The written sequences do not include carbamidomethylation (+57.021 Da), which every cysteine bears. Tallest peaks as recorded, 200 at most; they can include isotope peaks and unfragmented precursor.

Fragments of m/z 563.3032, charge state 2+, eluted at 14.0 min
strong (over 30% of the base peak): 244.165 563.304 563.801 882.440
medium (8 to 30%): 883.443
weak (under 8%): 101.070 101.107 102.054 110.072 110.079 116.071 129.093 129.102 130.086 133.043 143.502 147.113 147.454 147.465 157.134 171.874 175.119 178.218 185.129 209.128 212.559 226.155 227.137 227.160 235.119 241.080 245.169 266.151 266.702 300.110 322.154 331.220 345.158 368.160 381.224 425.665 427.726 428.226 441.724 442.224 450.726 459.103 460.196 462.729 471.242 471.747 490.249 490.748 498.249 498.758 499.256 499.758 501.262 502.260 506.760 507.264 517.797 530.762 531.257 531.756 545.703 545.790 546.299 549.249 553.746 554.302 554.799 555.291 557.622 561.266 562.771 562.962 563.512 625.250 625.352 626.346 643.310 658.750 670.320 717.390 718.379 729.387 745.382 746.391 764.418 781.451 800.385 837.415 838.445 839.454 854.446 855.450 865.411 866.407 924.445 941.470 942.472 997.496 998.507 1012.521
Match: LACRPFHPK (near certain)
Formula: C51H80N16O11S; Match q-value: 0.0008; Observed mass: 1124.592 Da; Stretches of unproven order: P5-F6
Peak annotations: Imm-K 101.107, Imm-H 110.072, y1-H2O 129.102, y1-NH3 130.086, Imm-C(cam) 133.043, y1 147.113, a2 157.134, b2 185.129, y2-H2O 226.155, y2-NH3 227.137, y2-H2O isotope 227.160, internal HP 235.119, y2 244.165, y2 isotope 245.169, b3 345.158, y3 381.224, b7^2 441.724, b7^2 isotope 442.224, y7-NH3^2 462.729, y7^2 471.242, y7^2 isotope 471.747, b8^2 490.249, b8^2 isotope 490.748, y8-NH3^2 498.249, y8-NH3^2 isotope 498.758, b4 501.262, b4 isotope 502.260, y8^2 506.760, y8^2 isotope 507.264, prec-H2O^2 554.302, prec-H2O^2 isotope 554.799, prec-H2O^2 2nd isotope 555.291, internal CRPF 561.266, prec^2 563.304, prec^2 isotope 563.801, a6 717.390, b6 745.382, b6 isotope 746.391, y6-NH3 764.418, y6 781.451, a7 854.446, a7 isotope 855.450, b7-NH3 865.411, b7-NH3 isotope 866.407, b7 882.440, b7 isotope 883.443, y7-NH3 924.445, y7 941.470, y7 isotope 942.472, y8 1012.521

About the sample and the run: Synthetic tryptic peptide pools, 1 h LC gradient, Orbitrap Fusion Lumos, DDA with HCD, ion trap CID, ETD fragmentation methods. The experiment used HCD for fragmentation. No biological sample was used; the peptides were synthesised.